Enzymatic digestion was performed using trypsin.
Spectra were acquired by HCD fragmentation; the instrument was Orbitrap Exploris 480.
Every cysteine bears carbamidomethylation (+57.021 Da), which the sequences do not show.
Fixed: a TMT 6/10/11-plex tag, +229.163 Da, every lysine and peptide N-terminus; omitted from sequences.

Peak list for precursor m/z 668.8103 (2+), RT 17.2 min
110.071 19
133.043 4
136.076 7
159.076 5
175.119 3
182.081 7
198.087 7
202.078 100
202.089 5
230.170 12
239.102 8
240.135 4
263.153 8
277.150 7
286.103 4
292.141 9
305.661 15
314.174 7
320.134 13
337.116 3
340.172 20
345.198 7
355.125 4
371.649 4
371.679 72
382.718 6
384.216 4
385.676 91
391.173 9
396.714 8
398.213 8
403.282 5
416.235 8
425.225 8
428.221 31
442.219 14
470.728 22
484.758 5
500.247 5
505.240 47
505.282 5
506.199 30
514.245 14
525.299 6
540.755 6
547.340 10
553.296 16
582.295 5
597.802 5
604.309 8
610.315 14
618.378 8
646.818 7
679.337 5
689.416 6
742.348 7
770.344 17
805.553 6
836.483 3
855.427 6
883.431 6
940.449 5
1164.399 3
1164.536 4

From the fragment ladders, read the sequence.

Taking the precursor at m/z 668.8103 with its charge of 2+, we get a neutral mass of 1335.606 Da.

For the b series, read from the N-terminus and start from a proton (1.007):
b1 345.198: +344.191 = D with the terminal +229.16
b2 416.235: +71.037 = A
b3 553.296: +137.061 = H
b4 610.315: +57.019 = G
b5 770.344: +160.029 = C(+57.02)
b6 883.431: +113.087 = L/I
b7 940.449: +57.018 = G
Mass difference, last b ion to MH+ minus H2O: 378.15 = residues not identified by this step

Reading, N- to C-terminus: DAHGCLG<378.15> (unresolved stretches are given as masses). L = Leu or Ile.

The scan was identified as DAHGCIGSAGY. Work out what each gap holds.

SAGY weighs 378.154, for the gap of 378.15.
Whole peptide: calculated 1335.608 Da, measured 1335.606.

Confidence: firm
Peak annotations: 385.676 b5^2+; 505.240 b8-H2O^2+; 470.728 b7^2+; 110.071 imm. H; 770.344 b5; 553.296 b3; 514.245 b8^2+; 442.219 b6^2+; 610.315 b4; 230.170 tag ion; 239.102 y2; 416.235 b2; 742.348 a5; 182.081 y1; 136.076 imm. Y; 345.198 b1; 525.299 a3; 540.755 b9-H2O^2+; 883.431 b6; 940.449 b7; 133.043 imm. C(cam)